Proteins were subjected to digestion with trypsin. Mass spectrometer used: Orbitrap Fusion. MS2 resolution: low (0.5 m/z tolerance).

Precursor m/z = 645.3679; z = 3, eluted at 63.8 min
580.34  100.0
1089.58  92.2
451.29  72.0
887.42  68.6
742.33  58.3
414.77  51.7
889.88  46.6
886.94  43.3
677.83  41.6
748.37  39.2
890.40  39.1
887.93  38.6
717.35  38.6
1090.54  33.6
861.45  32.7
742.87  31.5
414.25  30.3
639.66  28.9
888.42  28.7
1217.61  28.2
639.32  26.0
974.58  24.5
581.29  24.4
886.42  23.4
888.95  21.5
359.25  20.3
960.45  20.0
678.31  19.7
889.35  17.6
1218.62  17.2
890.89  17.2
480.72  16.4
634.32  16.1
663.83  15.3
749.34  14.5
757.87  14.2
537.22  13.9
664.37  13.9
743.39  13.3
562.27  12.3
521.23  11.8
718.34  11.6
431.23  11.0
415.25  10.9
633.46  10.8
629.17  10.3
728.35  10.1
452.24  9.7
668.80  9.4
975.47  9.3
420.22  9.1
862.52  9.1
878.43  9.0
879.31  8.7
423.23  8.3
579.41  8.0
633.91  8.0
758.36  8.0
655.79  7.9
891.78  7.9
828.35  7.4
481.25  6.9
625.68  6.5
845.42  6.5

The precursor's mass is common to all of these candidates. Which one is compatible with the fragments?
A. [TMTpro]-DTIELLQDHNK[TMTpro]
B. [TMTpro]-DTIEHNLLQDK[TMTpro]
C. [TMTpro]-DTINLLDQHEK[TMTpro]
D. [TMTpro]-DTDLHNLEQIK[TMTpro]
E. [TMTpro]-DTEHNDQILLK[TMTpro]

Option: C; peptide: [TMTpro]-DTINLLDQHEK[TMTpro]. Number of matched b and y ions: 6 for A, 6 for B, 20 for C, 7 for D and 7 for E.

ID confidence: almost certain, 99%
Peak annotations: y1 at 451.29 | y2 at 580.34 | y3 at 717.35 | y4 at 845.42 | y4(2+) at 423.23 | y5 at 960.45 | y5(2+) at 480.72 | y6(2+) at 537.22 | y10(2+) at 757.87 | b1 at 420.22 | b2 at 521.23 | b3 at 634.32 | b4 at 748.37 | b5 at 861.45 | b5(2+) at 431.23 | b6 at 974.58 | b7 at 1089.58 | b8 at 1217.61 | b9(2+) at 677.83 | b10(2+) at 742.33 | y2-H2O at 562.27 | y4-NH3 at 828.35 | b9-H2O(2+) at 668.80 | p-H2O(3+) at 639.66 | y1 M+1 at 452.24 | y2 M+1 at 581.29 | y3 M+1 at 718.34 | b4 M+1 at 749.34 | b5 M+1 at 862.52 | b6 M+1 at 975.47 | b7 M+1 at 1090.54 | b8 M+1 at 1218.62